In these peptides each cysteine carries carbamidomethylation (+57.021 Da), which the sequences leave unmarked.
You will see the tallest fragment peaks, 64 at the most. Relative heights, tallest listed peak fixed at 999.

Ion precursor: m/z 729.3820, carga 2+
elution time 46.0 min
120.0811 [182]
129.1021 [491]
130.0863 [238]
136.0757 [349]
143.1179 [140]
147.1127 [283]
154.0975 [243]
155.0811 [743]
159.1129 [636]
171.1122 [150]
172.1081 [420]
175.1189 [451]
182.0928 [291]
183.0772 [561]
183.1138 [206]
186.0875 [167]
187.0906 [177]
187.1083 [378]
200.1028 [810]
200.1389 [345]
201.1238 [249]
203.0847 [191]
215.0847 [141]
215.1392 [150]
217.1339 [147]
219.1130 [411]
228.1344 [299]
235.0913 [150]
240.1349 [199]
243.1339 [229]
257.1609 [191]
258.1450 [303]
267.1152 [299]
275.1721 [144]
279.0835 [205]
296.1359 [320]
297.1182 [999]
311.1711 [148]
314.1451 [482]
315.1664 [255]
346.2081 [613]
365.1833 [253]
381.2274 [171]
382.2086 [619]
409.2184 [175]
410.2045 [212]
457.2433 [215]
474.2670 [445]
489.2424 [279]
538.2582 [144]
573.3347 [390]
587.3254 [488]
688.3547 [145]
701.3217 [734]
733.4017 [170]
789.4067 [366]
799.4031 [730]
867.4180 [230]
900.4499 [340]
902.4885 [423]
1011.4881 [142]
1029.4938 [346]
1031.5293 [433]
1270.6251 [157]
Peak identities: 147.1127 (y1 +K) | 275.1721 (y2 +Q) | 346.2081 (y3 +A) | 474.2670 (y4 +Q) | 573.3347 (y5 +V) | 688.3547 (y6 +D) | 789.4067 (y7 +T) | 902.4885 (y8 +L) | 1031.5293 (y9 +E) | 200.1028 (b2 +QA) | 314.1451 (b3 +N) | 129.1021 (y1-H2O) | 130.0863 (y1-NH3) | 257.1609 (y2-H2O) | 258.1450 (y2-NH3) | 457.2433 (y4-NH3) | 182.0928 (b2-H2O) | 183.0772 (b2-NH3) | 296.1359 (b3-H2O) | 297.1182 (b3-NH3) | 409.2184 (b4-H2O) | 410.2045 (b4-NH3) | 538.2582 (b5-H2O) | 867.4180 (b8-H2O) | 172.1081 (a2) | 186.0875 (int. AN) | 200.1389 (int. NI-CO) | 215.1392 (int. LT) | 228.1344 (int. NI) | 243.1339 (int. IE)
Ranked matches:
1. QANIELTDVQAQK (very high, 99%)
PTMs: none; Monoisotopic mass: 1456.7522 Da; Precursor error: -1.9 ppm; Explained intensity: 50%; Backbone bonds with an ion: 11 of 12; Protein: Ribosomal RNA small subunit methyltransferase G (gidB, B4F0D9); Residues: 14-26; Protein's organism: Proteus mirabilis; Stretches of unproven order: Q1-A2
Likely also present: SVAGIETPDQNAVR, 2+, precursor 728.87. Ions: 175.1189 (y1) | 187.1083 (b2) | 315.1664 (b4) | 587.3254 (y5) | 799.4031 (y7) | 900.4499 (y8) | 1029.4938 (y9)

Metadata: Species listed for the study: Candida albicans and Proteus mirabilis HI4320. Sample details: strain: HI4320; medium: KBM cell culture medium; treatment: none (unconditioned medium); time: 5 h. The proteins underwent trypsin digestion. Instrument of acquisition: Q Exactive HF.